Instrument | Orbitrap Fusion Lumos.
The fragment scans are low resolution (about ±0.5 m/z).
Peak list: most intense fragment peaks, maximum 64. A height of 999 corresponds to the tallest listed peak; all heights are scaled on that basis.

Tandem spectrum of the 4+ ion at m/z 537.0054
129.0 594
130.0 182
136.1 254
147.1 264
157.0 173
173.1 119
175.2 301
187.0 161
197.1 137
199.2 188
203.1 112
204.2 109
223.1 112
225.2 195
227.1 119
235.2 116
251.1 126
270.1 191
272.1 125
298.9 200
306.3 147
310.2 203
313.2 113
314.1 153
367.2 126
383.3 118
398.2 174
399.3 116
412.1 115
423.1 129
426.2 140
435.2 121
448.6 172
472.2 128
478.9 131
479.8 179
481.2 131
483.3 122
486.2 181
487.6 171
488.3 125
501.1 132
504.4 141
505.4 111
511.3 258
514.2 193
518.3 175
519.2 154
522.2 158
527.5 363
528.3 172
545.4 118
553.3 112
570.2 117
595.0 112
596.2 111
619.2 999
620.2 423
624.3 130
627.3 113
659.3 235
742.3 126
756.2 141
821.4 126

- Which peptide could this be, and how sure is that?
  {"LKGVIIM[Oxidation]GEDDDSHPSEMR": "99%"}

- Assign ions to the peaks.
  157.0 y1-H2O, 175.2 y1, 306.3 y2, 398.2 b4, 435.2 y3, 511.3 b5, 522.2 y4, 619.2 y5, 620.2 y5 iso1, 624.3 b6, 659.3 y11^2+, 756.2 y6